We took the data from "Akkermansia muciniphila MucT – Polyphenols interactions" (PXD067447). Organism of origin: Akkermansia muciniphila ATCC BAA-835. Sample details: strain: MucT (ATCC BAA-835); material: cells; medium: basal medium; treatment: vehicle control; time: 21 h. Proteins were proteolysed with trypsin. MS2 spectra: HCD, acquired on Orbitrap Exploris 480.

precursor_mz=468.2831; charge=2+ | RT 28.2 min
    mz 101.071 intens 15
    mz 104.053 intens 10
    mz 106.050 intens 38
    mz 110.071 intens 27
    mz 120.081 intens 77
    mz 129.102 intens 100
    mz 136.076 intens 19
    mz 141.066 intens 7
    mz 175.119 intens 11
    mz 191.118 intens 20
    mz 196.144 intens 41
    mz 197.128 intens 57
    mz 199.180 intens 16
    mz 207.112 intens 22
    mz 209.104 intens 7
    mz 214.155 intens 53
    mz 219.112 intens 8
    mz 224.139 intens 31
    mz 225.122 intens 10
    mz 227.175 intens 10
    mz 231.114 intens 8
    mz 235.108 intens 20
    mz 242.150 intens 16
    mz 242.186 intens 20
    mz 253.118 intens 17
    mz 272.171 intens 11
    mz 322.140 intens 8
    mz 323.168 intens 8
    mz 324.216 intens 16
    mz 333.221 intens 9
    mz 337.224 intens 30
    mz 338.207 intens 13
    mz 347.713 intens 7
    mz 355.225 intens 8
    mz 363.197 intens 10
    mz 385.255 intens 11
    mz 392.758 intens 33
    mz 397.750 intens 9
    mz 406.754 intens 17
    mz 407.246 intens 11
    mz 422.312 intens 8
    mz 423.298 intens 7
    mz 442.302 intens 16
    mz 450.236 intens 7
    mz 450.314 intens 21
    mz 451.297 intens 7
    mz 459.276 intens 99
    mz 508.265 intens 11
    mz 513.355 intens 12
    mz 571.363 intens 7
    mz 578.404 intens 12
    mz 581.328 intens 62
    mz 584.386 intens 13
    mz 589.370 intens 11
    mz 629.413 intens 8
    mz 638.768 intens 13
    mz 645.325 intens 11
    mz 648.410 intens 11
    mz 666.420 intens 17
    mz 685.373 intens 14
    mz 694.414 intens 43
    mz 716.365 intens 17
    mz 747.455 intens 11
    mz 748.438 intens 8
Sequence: QLLIKSFS
Match confidence: 50%
Not ruled out: QILIKSFS (confidence 50%)
These differ only by I and L, which have the same mass.
Precursor neutral mass: 934.552 Da
Annotated peaks (best match):
    mz 101.071 intens 15 a1
    mz 104.053 intens 10 none
    mz 106.050 intens 38 y1
    mz 110.071 intens 27 none
    mz 120.081 intens 77 imm F
    mz 129.102 intens 100 none
    mz 136.076 intens 19 none
    mz 141.066 intens 7 none
    mz 175.119 intens 11 none
    mz 191.118 intens 20 none
    mz 196.144 intens 41 none
    mz 197.128 intens 57 none
    mz 199.180 intens 16 internal LL-CO
    mz 207.112 intens 22 none
    mz 209.104 intens 7 none
    mz 214.155 intens 53 a2
    mz 219.112 intens 8 none
    mz 224.139 intens 31 b2-H2O
    mz 225.122 intens 10 b2-NH3
    mz 227.175 intens 10 internal LL
    mz 231.114 intens 8 none
    mz 235.108 intens 20 y2-H2O
    mz 242.150 intens 16 b2
    mz 242.186 intens 20 internal IK
    mz 253.118 intens 17 y2
    mz 272.171 intens 11 none
    mz 322.140 intens 8 y3-H2O
    mz 323.168 intens 8 none
    mz 324.216 intens 16 none
    mz 333.221 intens 9 b6-H2O^2+
    mz 337.224 intens 30 b3-H2O
    mz 338.207 intens 13 b3-NH3
    mz 347.713 intens 7 y6^2+
    mz 355.225 intens 8 none
    mz 363.197 intens 10 none
    mz 385.255 intens 11 none
    mz 392.758 intens 33 none
    mz 397.750 intens 9 none
    mz 406.754 intens 17 b7-H2O^2+
    mz 407.246 intens 11 b7-NH3^2+
    mz 422.312 intens 8 none
    mz 423.298 intens 7 none
    mz 442.302 intens 16 internal LIKS
    mz 450.236 intens 7 y4-H2O
    mz 450.314 intens 21 none
    mz 451.297 intens 7 none
    mz 459.276 intens 99 precursor-H2O^2+
    mz 508.265 intens 11 none
    mz 513.355 intens 12 none
    mz 571.363 intens 7 none
    mz 578.404 intens 12 b5-H2O
    mz 581.328 intens 62 y5
    mz 584.386 intens 13 none
    mz 589.370 intens 11 none
    mz 629.413 intens 8 none
    mz 638.768 intens 13 none
    mz 645.325 intens 11 none
    mz 648.410 intens 11 none
    mz 666.420 intens 17 b6-NH3
    mz 685.373 intens 14 none
    mz 694.414 intens 43 y6
    mz 716.365 intens 17 none
    mz 747.455 intens 11 none
    mz 748.438 intens 8 none